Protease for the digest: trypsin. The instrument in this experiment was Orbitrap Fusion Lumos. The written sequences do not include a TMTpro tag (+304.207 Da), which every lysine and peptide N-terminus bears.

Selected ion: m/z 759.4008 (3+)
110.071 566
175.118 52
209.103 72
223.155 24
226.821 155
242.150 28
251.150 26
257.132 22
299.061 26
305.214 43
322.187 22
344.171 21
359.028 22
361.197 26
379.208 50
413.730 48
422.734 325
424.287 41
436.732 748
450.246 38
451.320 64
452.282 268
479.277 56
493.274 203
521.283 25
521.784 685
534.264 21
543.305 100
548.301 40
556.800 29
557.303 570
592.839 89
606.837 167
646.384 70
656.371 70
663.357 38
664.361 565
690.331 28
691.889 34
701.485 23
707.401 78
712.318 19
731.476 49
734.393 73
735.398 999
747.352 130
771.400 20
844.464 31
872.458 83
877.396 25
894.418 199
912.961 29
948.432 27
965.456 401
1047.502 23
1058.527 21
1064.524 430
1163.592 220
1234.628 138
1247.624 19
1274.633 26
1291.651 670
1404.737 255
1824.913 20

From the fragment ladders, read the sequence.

Precursor m/z 759.4008 at 3+ works out to 2275.181 Da neutral mass.

y ladder, starting at 19.018 for water plus a proton, read from the C-terminus:
y1 175.118: +156.100 = R
y2 361.197: +186.079 = W
y? 690.331: +329.134 = residues not identified by this step
y? 747.352: +57.021 = G
y? 894.418: +147.066 = F
y? 965.456: +71.038 = A
y? 1064.524: +99.068 = V
y? 1163.592: +99.068 = V
y? 1234.628: +71.036 = A
y? 1291.651: +57.023 = G
y? 1404.737: +113.086 = L/I
y? 1824.913: +420.176 = residues not identified by this step
Remaining mass between the last y ion and MH+: 451.27 = F with the terminal +304.21

b series read N-terminus first; origin at a proton (1.007):
b1 452.282: +451.275 = F with the terminal +304.21
b3 664.361: +212.079 = a gap consistent with D + P
b4 735.398: +71.037 = A
b5 872.458: +137.060 = H

Combined: F<gap 212.079>AHLGAVVAFG<gap 329.134>WR. These steps give only the mass of each gap. Mass does not tell L from I, so L stands for either.

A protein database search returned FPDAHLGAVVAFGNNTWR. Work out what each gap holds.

PD weighs 212.080, for the gap of 212.079.
NNT weighs 329.134, for the gap of 329.134.
Total: 2275.182 Da calculated, 2275.181 Da from the precursor.

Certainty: confident, 99%
Matched peaks: 110.071 is immonium H; 175.118 is y1; 209.103 is int. AH; 223.155 is int. HL-CO; 242.150 is int. LGA; 251.150 is int. HL; 305.214 is intact tag; 322.187 is int. AHL; 344.171 is y2-NH3; 361.197 is y2; 379.208 is int. AHLG; 424.287 is a1; 436.732 is b5++; 452.282 is b1; 493.274 is b6++; 521.784 is b7++; 534.264 is int. PDAHL; 548.301 is b8-H2O++; 557.303 is b8++; 606.837 is b9++; 656.371 is b10++; 664.361 is b3; 690.331 is y5; 691.889 is b11++; 707.401 is a4; 735.398 is b4; 747.352 is y6; 771.400 is y14++; 844.464 is a5; 872.458 is b5; 877.396 is y7-NH3; 894.418 is y7; 912.961 is y17++; 948.432 is y8-NH3; 965.456 is y8; 1047.502 is y9-NH3; 1064.524 is y9; 1163.592 is y10; 1234.628 is y11; 1274.633 is y12-NH3; 1291.651 is y12; 1404.737 is y13; 1824.913 is y17